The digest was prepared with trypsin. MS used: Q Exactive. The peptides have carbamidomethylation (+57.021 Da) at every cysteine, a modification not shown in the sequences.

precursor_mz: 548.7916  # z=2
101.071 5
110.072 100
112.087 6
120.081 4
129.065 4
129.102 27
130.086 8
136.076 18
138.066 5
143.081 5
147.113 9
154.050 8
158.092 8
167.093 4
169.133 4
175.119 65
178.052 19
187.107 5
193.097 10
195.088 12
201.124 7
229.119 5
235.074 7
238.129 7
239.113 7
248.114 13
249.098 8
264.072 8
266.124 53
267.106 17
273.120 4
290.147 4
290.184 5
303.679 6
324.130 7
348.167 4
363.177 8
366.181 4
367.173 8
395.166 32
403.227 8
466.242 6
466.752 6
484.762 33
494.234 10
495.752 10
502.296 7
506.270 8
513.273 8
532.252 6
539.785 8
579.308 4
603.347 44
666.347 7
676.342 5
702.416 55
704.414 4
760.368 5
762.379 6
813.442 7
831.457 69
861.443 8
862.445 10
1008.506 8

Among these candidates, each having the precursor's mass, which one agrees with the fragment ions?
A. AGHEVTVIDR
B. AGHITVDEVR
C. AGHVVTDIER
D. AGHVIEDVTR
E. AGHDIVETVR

Pick A, AGHEVTVIDR.

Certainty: secure
Explained peaks: 101.071 a(2)+; 110.072 immonium H; 112.087 immonium R-NH3; 129.065 b(2)+; 158.092 y(1)-NH3+; 167.093 int(GH-CO); 175.119 y(1)+; 195.088 int(GH); 201.124 int(VT); 229.119 int(EV); 238.129 a(3)+; 239.113 int(HE-CO); 248.114 b(3)-H2O+; 249.098 int(HE-H2O); 266.124 b(3)+; 267.106 int(HE); 273.120 y(2)-NH3+; 290.147 y(2)+; 324.130 int(GHE); 367.173 a(4)+; 395.166 b(4)+; 403.227 y(3)+; 466.242 a(5)+; 484.762 y(8)++; 494.234 b(5)+; 502.296 y(4)+; 513.273 y(9)++; 539.785 p-H2O++; 603.347 y(5)+; 676.342 b(7)-H2O+; 702.416 y(6)+; 813.442 y(7)-H2O+; 831.457 y(7)+; 1008.506 y(9)-NH3+